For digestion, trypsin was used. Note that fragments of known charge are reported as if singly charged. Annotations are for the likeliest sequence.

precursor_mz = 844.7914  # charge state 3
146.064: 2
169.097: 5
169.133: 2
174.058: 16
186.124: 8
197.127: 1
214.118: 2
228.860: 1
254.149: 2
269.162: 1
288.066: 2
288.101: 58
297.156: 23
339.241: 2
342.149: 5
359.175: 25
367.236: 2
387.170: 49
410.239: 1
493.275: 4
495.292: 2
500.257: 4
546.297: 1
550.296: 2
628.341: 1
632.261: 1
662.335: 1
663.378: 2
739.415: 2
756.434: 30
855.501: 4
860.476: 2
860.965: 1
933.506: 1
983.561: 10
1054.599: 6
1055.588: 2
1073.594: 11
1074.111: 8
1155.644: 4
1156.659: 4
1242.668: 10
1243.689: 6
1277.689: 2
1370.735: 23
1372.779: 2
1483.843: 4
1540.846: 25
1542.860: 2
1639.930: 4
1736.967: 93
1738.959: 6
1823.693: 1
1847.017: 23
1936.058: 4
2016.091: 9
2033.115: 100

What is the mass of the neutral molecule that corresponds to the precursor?
2531.352 Da, found by subtracting 1.00728 from the m/z and multiplying the difference by 3.

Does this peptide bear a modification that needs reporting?
Yes, the following: acetylation on the N-terminus.

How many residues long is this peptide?
Residues: 24.

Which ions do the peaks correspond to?
a1 (146.064), internal PA (169.097), internal PV-CO (169.133), b1 (174.058), internal NV-CO (186.124), internal PV (197.127), internal NV (214.118), internal PVG (254.149), b2 (288.101), internal PAQ (297.156), a3 (359.175), internal PVGI (367.236), b3 (387.170), internal LPAQ (410.239), internal PAQPV (493.275), internal PVGIQ (495.292), b4 (500.257), y4 (546.297), internal PAQPVG (550.296), y6-NH3 (739.415), y6 (756.434), y7 (855.501), y17-NH3++ (860.476), y9 (983.561), y10 (1054.599), y21++ (1073.594), y11 (1155.644), y12 (1242.668), y13 (1370.735), y15 (1540.846), y16 (1639.930), y17 (1736.967), y18-H2O (1847.017), y19 (1936.058), y20-NH3 (2016.091), y20 (2033.115)

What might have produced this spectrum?
[+42.0106]-MNVLPAQPVGIQSTAGAVPIRNEK
Probability correct: 0.99

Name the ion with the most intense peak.
m/z 2033.115 is identified as y20, representing the last 20 residues (PAQPVGIQSTAGAVPIRNEK), charge 1+.

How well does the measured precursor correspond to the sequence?
With a calculated m/z of 844.7916, the error comes to -0.2 ppm.

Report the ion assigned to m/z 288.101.
The signal at m/z 288.101 corresponds to b2, namely the first 2 residues (MN), charge 1+.